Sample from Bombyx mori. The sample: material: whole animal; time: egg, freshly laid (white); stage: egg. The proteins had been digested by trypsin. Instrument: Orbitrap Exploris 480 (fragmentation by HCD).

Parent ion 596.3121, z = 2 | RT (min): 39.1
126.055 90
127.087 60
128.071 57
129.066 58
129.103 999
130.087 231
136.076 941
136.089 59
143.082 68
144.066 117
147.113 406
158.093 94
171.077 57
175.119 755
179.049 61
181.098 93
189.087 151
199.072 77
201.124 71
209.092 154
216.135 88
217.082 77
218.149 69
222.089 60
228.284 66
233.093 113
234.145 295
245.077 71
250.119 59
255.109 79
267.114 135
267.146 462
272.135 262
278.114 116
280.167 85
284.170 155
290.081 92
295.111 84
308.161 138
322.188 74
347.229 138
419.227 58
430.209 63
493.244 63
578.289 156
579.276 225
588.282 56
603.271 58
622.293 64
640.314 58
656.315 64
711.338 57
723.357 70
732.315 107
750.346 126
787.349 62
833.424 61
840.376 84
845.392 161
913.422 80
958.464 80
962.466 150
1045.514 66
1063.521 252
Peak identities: 147.113 = y1 +K, 234.145 = y2 +S, 347.229 = y3 +L, 833.424 = y7, 962.466 = y8 +E, 1063.521 = y9 +T, 603.271 = b5, 732.315 = b6 +E, 845.392 = b7 +I, 958.464 = b8 +L, 1045.514 = b9 +S, 129.103 = y1-H2O, 130.087 = y1-NH3, 216.135 = y2-H2O
Rank 1: KTEEN(deam)EILSK
Assignment confidence: 0.95
Molecular formula: C50H86N12O21; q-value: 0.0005; From protein: Ubiquitin carboxyl-terminal hydrolase (101746072, E5EVW1); Residues: 67-76; Measured neutral mass: 1190.610 Da; Order not shown by the fragments: E4-N5